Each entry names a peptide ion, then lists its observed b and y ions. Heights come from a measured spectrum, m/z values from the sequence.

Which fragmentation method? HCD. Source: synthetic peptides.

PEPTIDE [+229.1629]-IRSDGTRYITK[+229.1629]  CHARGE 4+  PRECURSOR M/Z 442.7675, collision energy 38
[239.165]=30 [y2++]
[250.181]=100 [b2++]
[293.697]=20 [b3++]
[339.200]=180 [b7+++]
[343.254]=130 [b1]
[351.211]=629 [b4++]
[376.276]=569 [y1]
[379.722]=50 [b5++]
[393.554]=40 [b8+++]
[430.245]=120 [b6++]
[431.249]=40 [b9+++]
[455.290]=30 [y5++]
[464.931]=30 [b10+++]
[475.939]=30 [y10+++]
[477.323]=999 [y2]
[505.813]=70 [y6++]
[508.296]=80 [b7++]
[534.324]=619 [y7++]
[590.407]=140 [y3]
[591.838]=150 [y8++]
[635.354]=120 [y9++]
[696.893]=40 [b10++]
[753.471]=110 [y4]

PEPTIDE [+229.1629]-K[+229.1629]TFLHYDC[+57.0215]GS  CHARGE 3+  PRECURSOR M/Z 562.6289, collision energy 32
[106.050]=41 [y1]
[163.071]=41 [y2]
[294.218]=31 [b1++]
[323.102]=144 [y3]
[344.742]=31 [b2++]
[418.276]=247 [b3++]
[438.129]=21 [y4]
[474.818]=824 [b4++]
[543.347]=999 [b5++]
[587.428]=10 [b1]
[601.192]=21 [y5]
[624.879]=93 [b6++]
[682.392]=422 [b7++]
[738.251]=10 [y6]
[762.408]=10 [b8++]
[790.918]=10 [b9++]
[835.544]=21 [b3]
[948.628]=72 [b4]

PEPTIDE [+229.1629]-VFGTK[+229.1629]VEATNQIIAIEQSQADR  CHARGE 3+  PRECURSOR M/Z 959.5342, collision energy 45
[175.119]=999 [y1]
[290.146]=70 [y2]
[329.239]=599 [b1]
[361.183]=100 [y3]
[476.307]=240 [b2]
[489.242]=90 [y4]
[496.321]=250 [b5++]
[533.328]=160 [b3]
[545.855]=190 [b6++]
[576.274]=150 [y5]
[610.376]=480 [b7++]
[634.376]=180 [b4]
[645.895]=220 [b8++]
[696.419]=160 [b9++]
[704.332]=300 [y6]
[753.440]=420 [b10++]
[817.469]=470 [b11++]
[833.375]=200 [y7]
[874.011]=100 [b12++]
[946.459]=160 [y8]
[991.634]=110 [b5]
[1017.496]=400 [y9]
[1090.703]=40 [b6]
[1130.580]=310 [y10]
[1219.745]=80 [b7]
[1243.664]=120 [y11]
[1290.782]=30 [b8]
[1371.723]=50 [y12]
[1485.766]=40 [y13]
[1505.873]=30 [b10]
[1657.850]=30 [y15]

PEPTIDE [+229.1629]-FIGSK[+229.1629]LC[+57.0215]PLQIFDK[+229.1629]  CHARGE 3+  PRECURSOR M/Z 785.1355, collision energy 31
[319.689]=20 [y3++]
[376.276]=679 [y1]
[377.239]=170 [b1]
[440.260]=10 [y5++]
[490.323]=150 [b2]
[491.303]=190 [y2]
[496.321]=150 [b5++]
[545.329]=100 [y7++]
[547.344]=30 [b3]
[552.863]=280 [b6++]
[625.344]=60 [y8++]
[632.878]=999 [b7++]
[634.376]=20 [b4]
[638.371]=569 [y3]
[681.404]=70 [b8++]
[737.946]=579 [b9++]
[751.455]=430 [y4]
[801.976]=869 [b10++]
[858.518]=470 [b11++]
[860.515]=40 [y10++]
[879.514]=310 [y5]
[904.031]=50 [y11++]
[932.052]=160 [b12++]
[932.542]=430 [y12++]
[989.084]=340 [y13++]
[989.565]=899 [b13++]
[991.634]=20 [b5]
[992.598]=60 [y6]
[1089.651]=539 [y7]
[1104.718]=70 [b6]
[1249.681]=150 [y8]
[1264.749]=130 [b7]
[1362.765]=40 [y9]
[1474.886]=30 [b9]
[1602.944]=20 [b10]

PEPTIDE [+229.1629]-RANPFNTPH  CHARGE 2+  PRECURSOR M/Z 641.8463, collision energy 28
[156.077]=729 [y1]
[253.130]=949 [y2]
[354.177]=80 [y3]
[386.271]=60 [b1]
[465.261]=80 [b6++]
[468.220]=70 [y4]
[515.785]=420 [b7++]
[564.312]=190 [b8++]
[571.351]=190 [b3]
[712.341]=100 [y6]
[815.473]=90 [b5]
[929.515]=360 [b6]
[1030.563]=999 [b7]

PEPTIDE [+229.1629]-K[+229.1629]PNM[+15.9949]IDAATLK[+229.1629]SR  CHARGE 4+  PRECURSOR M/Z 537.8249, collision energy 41
[175.119]=329 [y1]
[262.151]=45 [y2]
[294.218]=556 [b1++]
[310.208]=23 [y3++]
[342.744]=23 [b2++]
[366.750]=91 [y4++]
[399.766]=216 [b3++]
[417.274]=45 [y5++]
[452.793]=68 [y6++]
[473.283]=102 [b4++]
[488.311]=999 [y7++]
[529.825]=34 [b5++]
[545.825]=238 [y8++]
[587.339]=125 [b6++]
[587.428]=204 [b1]
[602.367]=250 [y9++]
[622.857]=57 [b7++]
[629.716]=45 [b11+++]
[658.376]=79 [b8++]
[658.727]=34 [b12+++]
[732.493]=23 [y4]
[732.906]=23 [y11++]
[781.432]=45 [y12++]
[833.541]=45 [y5]
[904.578]=34 [y6]
[975.615]=45 [y7]
[1090.642]=68 [y8]
[1203.726]=11 [y9]

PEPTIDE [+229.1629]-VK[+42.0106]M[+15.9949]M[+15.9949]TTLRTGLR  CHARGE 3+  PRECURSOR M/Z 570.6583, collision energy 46
[175.119]=999 [y1]
[250.176]=230 [b2++]
[288.203]=50 [y2]
[301.690]=40 [y5++]
[323.693]=50 [b3++]
[329.239]=559 [b1]
[345.224]=300 [y3]
[358.232]=270 [y6++]
[408.756]=629 [y7++]
[446.272]=480 [y4]
[459.280]=230 [y8++]
[499.344]=599 [b2]
[646.380]=40 [b3]
[715.457]=40 [y6]
[917.553]=10 [y8]

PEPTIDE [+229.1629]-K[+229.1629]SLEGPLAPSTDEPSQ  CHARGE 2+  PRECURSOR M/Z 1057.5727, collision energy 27
[147.076]=90 [y1]
[234.108]=120 [y2]
[331.161]=999 [y3]
[460.204]=90 [y4]
[575.231]=20 [y5]
[587.428]=80 [b1]
[627.895]=460 [b8++]
[674.460]=30 [b2]
[676.278]=30 [y6]
[676.421]=30 [b9++]
[719.937]=80 [b10++]
[763.310]=10 [y7]
[770.461]=70 [b11++]
[787.544]=60 [b3]
[827.974]=619 [b12++]
[860.363]=769 [y8]
[892.496]=939 [b13++]
[916.587]=220 [b4]
[931.400]=130 [y9]
[941.022]=80 [b14++]
[973.608]=90 [b5]
[984.538]=170 [b15++]
[1141.537]=30 [y11]
[1183.745]=190 [b7]
[1198.559]=60 [y12]
[1254.782]=709 [b8]
[1438.867]=20 [b10]
[1539.915]=20 [b11]
[1654.942]=30 [b12]
[1783.984]=70 [b13]

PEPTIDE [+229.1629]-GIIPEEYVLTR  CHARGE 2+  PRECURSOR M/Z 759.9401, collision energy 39
[175.119]=559 [y1]
[276.167]=100 [y2]
[287.192]=500 [b1]
[389.251]=80 [y3]
[400.276]=999 [b2]
[488.319]=40 [y4]
[503.764]=10 [y8++]
[513.360]=879 [b3]
[651.382]=200 [y5]
[739.455]=140 [b5]
[780.425]=120 [y6]
[868.498]=340 [b6]
[909.468]=30 [y7]
[1006.520]=500 [y8]
[1031.561]=170 [b7]
[1119.604]=120 [y9]
[1130.630]=70 [b8]
[1232.688]=40 [y10]
[1243.714]=20 [b9]
[1344.761]=30 [b10]

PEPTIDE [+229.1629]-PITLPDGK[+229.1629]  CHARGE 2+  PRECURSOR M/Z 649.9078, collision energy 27
[327.223]=10 [b1]
[376.276]=20 [y1]
[433.297]=999 [y2]
[440.307]=280 [b2]
[541.355]=270 [b3]
[548.324]=30 [y3]
[645.377]=869 [y4]
[654.439]=599 [b4]
[758.461]=140 [y5]
[859.509]=200 [y6]
[866.518]=460 [b6]
[923.540]=10 [b7]
[972.593]=30 [y7]